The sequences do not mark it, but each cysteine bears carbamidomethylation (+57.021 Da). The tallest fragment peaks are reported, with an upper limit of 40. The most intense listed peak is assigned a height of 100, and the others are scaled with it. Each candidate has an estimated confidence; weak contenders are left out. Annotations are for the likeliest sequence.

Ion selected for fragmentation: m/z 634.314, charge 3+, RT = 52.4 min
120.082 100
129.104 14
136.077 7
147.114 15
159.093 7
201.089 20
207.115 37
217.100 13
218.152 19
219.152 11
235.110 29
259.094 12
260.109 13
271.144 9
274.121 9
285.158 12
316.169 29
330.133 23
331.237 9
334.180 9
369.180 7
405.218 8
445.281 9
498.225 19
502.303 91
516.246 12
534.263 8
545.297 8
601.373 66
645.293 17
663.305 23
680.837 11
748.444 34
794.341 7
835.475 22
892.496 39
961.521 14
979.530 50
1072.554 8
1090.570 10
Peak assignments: immonium F (120.082) | y1-18 (129.104) | y1 (147.114) | int. AE (201.089) | a2 (207.115) | b2-18 (217.100) | y2 (218.152) | b2 (235.110) | int. EE (259.094) | int. MQ (260.109) | int. VGN (271.144) | int. GNL (285.158) | b3-18 (316.169) | int. AEE (330.133) | y3 (331.237) | b3 (334.180) | b4 (405.218) | y4 (445.281) | y5 (502.303) | b5-18 (516.246) | b5 (534.263) | y11-18(2+) (545.297) | y6 (601.373) | b6-18 (645.293) | b6 (663.305) | y7 (748.444) | b7 (794.341) | y8 (835.475) | y9 (892.496) | y10-18 (961.521) | y10 (979.530) | y11-17 (1090.570)
Best hit: FSVAEEMQSGSFVGNLAK [confident]
Mods: none
Formula: C83H129N21O28S
Calculated mass: 1899.9037 Da
Explained intensity: 91%
Protein match: Protocadherin beta-11 (PCDHB11, Q9Y5F2)
Stretches of unproven order: F1-S2

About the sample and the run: The sample comes from Homo sapiens. Fragmentation: HCD.